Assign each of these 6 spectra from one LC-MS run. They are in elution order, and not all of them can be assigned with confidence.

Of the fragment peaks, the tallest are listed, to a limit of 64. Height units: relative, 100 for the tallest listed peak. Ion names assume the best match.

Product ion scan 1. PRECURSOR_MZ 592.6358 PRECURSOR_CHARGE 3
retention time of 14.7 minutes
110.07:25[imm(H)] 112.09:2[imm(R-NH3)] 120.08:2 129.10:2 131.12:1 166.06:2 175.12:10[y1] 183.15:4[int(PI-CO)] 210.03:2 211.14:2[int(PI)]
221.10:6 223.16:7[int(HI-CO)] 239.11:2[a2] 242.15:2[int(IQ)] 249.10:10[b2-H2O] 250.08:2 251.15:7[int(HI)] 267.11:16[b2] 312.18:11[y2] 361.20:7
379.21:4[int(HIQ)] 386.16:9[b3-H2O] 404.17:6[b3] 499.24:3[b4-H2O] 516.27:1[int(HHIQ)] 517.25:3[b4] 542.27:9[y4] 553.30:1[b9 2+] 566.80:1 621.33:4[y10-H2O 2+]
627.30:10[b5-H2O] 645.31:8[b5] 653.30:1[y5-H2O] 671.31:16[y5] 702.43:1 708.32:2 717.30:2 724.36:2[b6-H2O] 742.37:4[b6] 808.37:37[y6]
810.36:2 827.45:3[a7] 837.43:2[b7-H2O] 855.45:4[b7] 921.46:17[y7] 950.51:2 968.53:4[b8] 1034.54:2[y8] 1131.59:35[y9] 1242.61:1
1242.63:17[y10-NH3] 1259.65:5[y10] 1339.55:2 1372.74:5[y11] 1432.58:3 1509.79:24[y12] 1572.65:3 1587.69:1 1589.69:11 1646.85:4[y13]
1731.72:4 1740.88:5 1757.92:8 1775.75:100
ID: EHHIQPIIHETEHR 0.99
Precursor mass error: -0.4 ppm; Intensity explained: 66%; Order taken from the database: T11-E12

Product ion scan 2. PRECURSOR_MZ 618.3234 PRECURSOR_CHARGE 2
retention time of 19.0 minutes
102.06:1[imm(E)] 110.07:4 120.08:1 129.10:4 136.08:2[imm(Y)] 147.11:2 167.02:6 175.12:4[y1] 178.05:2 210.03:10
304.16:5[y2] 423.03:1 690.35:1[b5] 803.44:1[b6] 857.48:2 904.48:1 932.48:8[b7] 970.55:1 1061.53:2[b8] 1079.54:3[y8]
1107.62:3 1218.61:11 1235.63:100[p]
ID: RQELYLEER 0.90
Precursor mass error: +1.3 ppm; Intensity explained: 73%; Order taken from the database: Q2-Y5

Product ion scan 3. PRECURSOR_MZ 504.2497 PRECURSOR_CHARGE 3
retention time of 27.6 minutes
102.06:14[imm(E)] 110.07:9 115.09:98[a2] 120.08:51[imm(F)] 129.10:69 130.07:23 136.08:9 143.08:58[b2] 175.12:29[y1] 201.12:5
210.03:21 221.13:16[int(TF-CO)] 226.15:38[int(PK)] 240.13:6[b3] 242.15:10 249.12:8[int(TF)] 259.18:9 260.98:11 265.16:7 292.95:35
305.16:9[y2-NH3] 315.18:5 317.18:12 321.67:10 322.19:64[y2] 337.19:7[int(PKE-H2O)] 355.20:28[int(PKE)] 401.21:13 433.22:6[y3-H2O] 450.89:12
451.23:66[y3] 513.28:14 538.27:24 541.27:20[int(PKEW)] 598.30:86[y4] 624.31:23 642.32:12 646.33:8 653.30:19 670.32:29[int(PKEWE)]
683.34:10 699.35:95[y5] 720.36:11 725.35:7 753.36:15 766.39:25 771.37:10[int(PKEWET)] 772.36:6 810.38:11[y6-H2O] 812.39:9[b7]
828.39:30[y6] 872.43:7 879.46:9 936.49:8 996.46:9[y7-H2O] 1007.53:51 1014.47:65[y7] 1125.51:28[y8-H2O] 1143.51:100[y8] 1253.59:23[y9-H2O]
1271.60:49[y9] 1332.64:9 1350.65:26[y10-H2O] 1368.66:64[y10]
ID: AAPKEWETFEFR 0.99
Precursor mass error: +1.3 ppm; Intensity explained: 69%; Order taken from the database: none

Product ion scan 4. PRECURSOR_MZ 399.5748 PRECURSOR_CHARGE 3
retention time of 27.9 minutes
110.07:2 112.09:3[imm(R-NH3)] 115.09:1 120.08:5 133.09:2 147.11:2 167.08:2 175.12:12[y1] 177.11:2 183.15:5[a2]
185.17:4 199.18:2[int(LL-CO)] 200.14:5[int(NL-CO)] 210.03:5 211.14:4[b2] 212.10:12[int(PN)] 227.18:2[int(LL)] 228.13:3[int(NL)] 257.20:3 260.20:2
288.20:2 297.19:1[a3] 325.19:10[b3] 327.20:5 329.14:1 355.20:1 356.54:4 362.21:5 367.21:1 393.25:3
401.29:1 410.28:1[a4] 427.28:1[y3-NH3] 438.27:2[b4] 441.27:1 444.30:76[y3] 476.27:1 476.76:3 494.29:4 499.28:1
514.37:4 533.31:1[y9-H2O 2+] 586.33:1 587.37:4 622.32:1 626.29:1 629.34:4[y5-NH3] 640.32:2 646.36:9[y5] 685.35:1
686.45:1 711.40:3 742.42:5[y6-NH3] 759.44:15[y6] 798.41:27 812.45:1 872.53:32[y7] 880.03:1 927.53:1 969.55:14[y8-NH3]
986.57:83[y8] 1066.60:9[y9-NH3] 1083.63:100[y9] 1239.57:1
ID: LPNLLSDIRR 0.99
Precursor mass error: -0.9 ppm; Intensity explained: 78%; Order taken from the database: S6-D7, I8-R9

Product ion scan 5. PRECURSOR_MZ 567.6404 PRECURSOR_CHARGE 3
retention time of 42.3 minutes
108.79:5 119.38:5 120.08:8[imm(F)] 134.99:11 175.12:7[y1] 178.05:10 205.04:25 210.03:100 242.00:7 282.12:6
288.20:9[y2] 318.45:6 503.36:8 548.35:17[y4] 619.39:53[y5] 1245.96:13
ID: MASPPDEGALIAFLLR 0.90
Precursor mass error: +1.6 ppm; Intensity explained: 32%; Order taken from the database: M1-I11, F13-L14

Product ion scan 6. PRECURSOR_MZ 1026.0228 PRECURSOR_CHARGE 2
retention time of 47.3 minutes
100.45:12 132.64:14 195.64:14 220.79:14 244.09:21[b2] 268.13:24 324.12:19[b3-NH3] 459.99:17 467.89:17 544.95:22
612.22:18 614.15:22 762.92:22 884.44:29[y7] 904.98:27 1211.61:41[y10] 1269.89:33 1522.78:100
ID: QDPSTPLTDVLQSFDIFK 0.60

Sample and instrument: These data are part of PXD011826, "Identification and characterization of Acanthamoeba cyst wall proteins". Sample origin: Acanthamoeba castellanii str. Neff. Cysts bead-beaten, cyst walls purified on Percoll gradient and membrane filtration, reduced, alkylated, trypsin or chymotrypsin digestion; C18 nanoUPLC, 2-40% ACN gradient 40 or 90 min, Q Exactive or Q Exactive HF, data-dependent. Experimental condition: strain: Neff; material: purified mature cyst walls. Digestion of the proteins employed trypsin.